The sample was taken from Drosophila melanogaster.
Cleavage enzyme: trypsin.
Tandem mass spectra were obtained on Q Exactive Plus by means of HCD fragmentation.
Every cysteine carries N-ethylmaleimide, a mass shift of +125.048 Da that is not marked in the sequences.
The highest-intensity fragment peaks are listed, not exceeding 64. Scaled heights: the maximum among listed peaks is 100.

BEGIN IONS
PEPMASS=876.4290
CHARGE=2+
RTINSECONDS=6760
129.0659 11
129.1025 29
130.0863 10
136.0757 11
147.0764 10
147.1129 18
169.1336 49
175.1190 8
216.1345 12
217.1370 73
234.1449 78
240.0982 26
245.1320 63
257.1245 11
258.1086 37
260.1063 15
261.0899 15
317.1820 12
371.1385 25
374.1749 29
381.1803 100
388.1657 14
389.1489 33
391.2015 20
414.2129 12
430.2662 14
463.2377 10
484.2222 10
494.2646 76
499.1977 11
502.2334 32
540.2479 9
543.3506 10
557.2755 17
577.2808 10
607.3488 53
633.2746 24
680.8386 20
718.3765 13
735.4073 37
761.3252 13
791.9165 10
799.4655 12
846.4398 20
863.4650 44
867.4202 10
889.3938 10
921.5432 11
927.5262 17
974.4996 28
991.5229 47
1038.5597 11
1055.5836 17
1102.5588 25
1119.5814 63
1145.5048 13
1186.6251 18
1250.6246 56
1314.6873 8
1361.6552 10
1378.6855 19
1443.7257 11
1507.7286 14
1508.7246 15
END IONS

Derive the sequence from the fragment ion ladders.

The precursor ion at m/z 876.4290 carries charge 2+, so its neutral mass is 1750.843 Da.

y series (read from the C-terminus; start 19.018, water plus a proton):
y1 147.1129: +128.0951 = K
y2 234.1449: +87.0320 = S
y3 381.1803: +147.0354 = M(+15.99)
y4 494.2646: +113.0843 = L/I
y5 607.3488: +113.0842 = L/I
y6 735.4073: +128.0585 = Q
y7 863.4650: +128.0577 = Q
y8 991.5229: +128.0579 = Q
y9 1119.5814: +128.0585 = Q
y10 1250.6246: +131.0432 = M
y11 1378.6855: +128.0609 = Q
y12 1507.7286: +129.0431 = E
What is left from the last y ion to MH+: 244.12 = a gap, perhaps F + P, or L/I + M

b series, N-terminal residue first, counted from a proton (1.007):
b2 245.1320: +244.1247 = a gap, perhaps F + P, or L/I + M
b3 374.1749: +129.0429 = E
b4 502.2334: +128.0585 = Q
b5 633.2746: +131.0412 = M
b6 761.3252: +128.0506 = Q
b7 889.3938: +128.0686 = Q
b9 1145.5048: +256.1110 = a gap consistent with Q + Q

Partial sequence: (244.1247 Da)EQMQQQQLLM[Oxidation]SK. L is written for L/I.

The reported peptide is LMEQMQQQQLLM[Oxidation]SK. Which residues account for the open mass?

Gap 244.1247 -> LM (244.125)
Calculated mass 1750.842 Da; observed 1750.843 Da.

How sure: near certain, 99%
Marked peaks:
* 129.1025 = y1-H2O
* 130.0863 = y1-NH3
* 147.1129 = y1
* 216.1345 = y2-H2O
* 217.1370 = a2
* 234.1449 = y2
* 240.0982 = EQ-H2O internal
* 245.1320 = b2
* 257.1245 = QQ internal
* 258.1086 = EQ internal
* 260.1063 = QM internal
* 261.0899 = ME internal
* 317.1820 = y3-CH4SO
* 371.1385 = MEQ-H2O internal
* 374.1749 = b3
* 381.1803 = y3
* 388.1657 = QMQ internal
* 389.1489 = MEQ internal
* 430.2662 = y4-CH4SO
* 484.2222 = b4-H2O
* 494.2646 = y4
* 502.2334 = b4
* 543.3506 = y5-CH4SO
* 607.3488 = y5
* 633.2746 = b5
* 680.8386 = y11-H2O 2+
* 718.3765 = y6-NH3
* 735.4073 = y6
* 761.3252 = b6
* 799.4655 = y7-CH4SO
* 846.4398 = y7-NH3
* 863.4650 = y7
* 867.4202 = p-H2O 2+
* 889.3938 = b7
* 927.5262 = y8-CH4SO
* 974.4996 = y8-NH3
* 991.5229 = y8
* 1055.5836 = y9-CH4SO
* 1102.5588 = y9-NH3
* 1119.5814 = y9
* 1145.5048 = b9
* 1186.6251 = y10-CH4SO
* 1250.6246 = y10
* 1314.6873 = y11-CH4SO
* 1361.6552 = y11-NH3
* 1378.6855 = y11
* 1443.7257 = y12-CH4SO
* 1507.7286 = y12
* 1508.7246 = y12 isotope